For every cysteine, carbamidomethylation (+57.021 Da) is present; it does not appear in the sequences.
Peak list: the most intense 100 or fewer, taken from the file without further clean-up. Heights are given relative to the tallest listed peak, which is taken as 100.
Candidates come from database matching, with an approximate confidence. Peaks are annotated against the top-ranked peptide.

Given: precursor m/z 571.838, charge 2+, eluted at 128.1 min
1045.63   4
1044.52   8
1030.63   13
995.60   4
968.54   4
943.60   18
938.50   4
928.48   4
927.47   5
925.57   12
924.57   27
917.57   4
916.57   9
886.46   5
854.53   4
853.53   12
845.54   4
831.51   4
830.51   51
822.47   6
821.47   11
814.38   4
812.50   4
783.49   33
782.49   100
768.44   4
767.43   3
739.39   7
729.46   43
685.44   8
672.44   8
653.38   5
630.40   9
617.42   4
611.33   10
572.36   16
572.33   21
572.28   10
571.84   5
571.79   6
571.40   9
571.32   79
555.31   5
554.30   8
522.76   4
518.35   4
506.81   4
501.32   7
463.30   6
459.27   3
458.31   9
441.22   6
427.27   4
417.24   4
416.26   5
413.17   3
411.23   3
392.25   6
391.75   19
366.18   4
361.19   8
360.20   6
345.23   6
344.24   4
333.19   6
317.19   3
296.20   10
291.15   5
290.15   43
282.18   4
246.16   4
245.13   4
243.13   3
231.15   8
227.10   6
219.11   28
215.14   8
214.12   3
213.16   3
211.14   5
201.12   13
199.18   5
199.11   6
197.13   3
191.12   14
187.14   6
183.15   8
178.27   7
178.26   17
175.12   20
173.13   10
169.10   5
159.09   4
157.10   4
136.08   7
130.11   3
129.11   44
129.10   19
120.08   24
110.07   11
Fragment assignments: 120.08: imm(F), 175.12: y1, 191.12: a2, 214.12: int. AAA, 219.11: b2, 246.16: y2, 282.18: int. APL, 290.15: b3, 291.15: b3 M+1, 317.19: y3, 333.19: a4, 361.19: b4, 391.75: y8++, 392.25: y8++ M+1, 427.27: y9++, 501.32: y5, 571.84: precursor++, 685.44: y7, 782.49: y8, 783.49: y8 M+1, 853.53: y9, 854.53: y9 M+1, 924.57: y10, 925.57: y10 M+1, 995.60: y11
Proposed peptide: FAAAPLAALAAR, almost certain, 99%
Mods: none; Elemental formula: C53H87N15O13; Theoretical neutral mass: 1141.6608 Da; Bond coverage: 9 of 11; Organism: Rhizobium etli; Measured neutral mass: 1141.661 Da; Residues whose order the peaks leave open: L6-A7, A8-L9
Probable co-eluting peptide: LSLTGTIIVAR, charge 2, m/z 572.36; its peaks: 201.12: b2, 345.23: y3, 458.31: y4, 571.40: y5, 672.44: y6, 729.46: y7, 830.51: y8, 943.60: y9, 1030.63: y10

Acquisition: In terms of species, the sample is from Rhizobium etli CFN 42. Comparative proteomics of Rhizobium etli CFN42 grown free-living for 6 h in ammonium-succinate minimal medium versus bacteroids isolated from Phaseolus vulgaris nodules at 18 days post-inoculation. Protein profiles were used to identify condition-specific isoenzymes and to infer transcriptional regulatory networks for each state. Sample conditions: strain: CFN42; material: free-living cells; setting: free-living culture; time: 6 h growth; medium: minimal medium with ammonium chloride and succinate. Digestion of the proteins employed trypsin. The fragmentation method was HCD, and the measurements were made on LTQ.